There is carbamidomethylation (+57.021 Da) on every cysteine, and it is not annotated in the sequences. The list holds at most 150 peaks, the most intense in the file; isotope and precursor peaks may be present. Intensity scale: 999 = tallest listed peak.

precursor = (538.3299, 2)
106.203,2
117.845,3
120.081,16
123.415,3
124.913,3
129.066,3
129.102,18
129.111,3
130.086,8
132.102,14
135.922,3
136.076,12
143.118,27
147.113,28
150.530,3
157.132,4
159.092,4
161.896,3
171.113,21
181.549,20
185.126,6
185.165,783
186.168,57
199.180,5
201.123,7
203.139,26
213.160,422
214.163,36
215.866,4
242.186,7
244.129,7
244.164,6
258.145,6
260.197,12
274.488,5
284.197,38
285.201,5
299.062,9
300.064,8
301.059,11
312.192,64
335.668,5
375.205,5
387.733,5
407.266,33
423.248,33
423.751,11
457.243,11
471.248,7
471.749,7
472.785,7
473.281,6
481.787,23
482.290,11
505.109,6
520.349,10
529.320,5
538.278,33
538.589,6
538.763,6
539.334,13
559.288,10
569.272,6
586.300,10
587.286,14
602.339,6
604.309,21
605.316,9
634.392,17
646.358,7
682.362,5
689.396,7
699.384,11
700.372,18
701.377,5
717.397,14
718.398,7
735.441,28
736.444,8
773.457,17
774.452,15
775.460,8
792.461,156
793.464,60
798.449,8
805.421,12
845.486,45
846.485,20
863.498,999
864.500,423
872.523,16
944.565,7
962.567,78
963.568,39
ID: IVAGTNLFIK
Assignment confidence: secure
Alternatives: none
PTMs: none; Theoretical neutral mass: 1074.6437 Da; Mass error: +1.4 ppm; Bonds covered: 9 of 9; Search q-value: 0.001; Taxon: Mus musculus; Observed mass: 1074.645 Da; Order not shown by the fragments: none
Assignments:
immonium F 120.081
internal AG 129.066
y1-H2O 129.102
y1-NH3 130.086
internal VA-CO 143.118
y1 147.113
internal VA 171.113
a2 185.165
a2+i 186.168
b2 213.160
b2+i 214.163
y2-H2O 242.186
y2 260.197
b3 284.197
b3+i 285.201
internal NLF 375.205
y7-H2O²⁺ 387.733
y3 407.266
y8-H2O²⁺ 423.248
y8-H2O²⁺+i 423.751
y9-H2O²⁺ 472.785
y9²⁺ 481.787
y9²⁺+i 482.290
y4 520.349
precursor-H2O²⁺ 529.320
y5 634.392
y6 735.441
y6+i 736.444
y7 792.461
y7+i 793.464
b8-H2O 798.449
y8-H2O 845.486
y8-H2O+i 846.485
y8 863.498
y8+i 864.500
y9-H2O 944.565
y9 962.567
y9+i 963.568

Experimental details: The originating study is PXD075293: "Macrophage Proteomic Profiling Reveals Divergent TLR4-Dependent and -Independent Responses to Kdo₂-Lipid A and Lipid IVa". Derived from Mus musculus. Sample conditions: strain: immortalized bone-marrow-derived macrophages (iBMDM); material: cells; genotype: wild type; treatment: Pam3CSK4 priming then transfected Kdo2-lipid A (double stimulation); time: 6 h priming then 24 h transfection. For digestion, trypsin was used. The instrument was LTQ Orbitrap Elite, and the fragmentation method was HCD.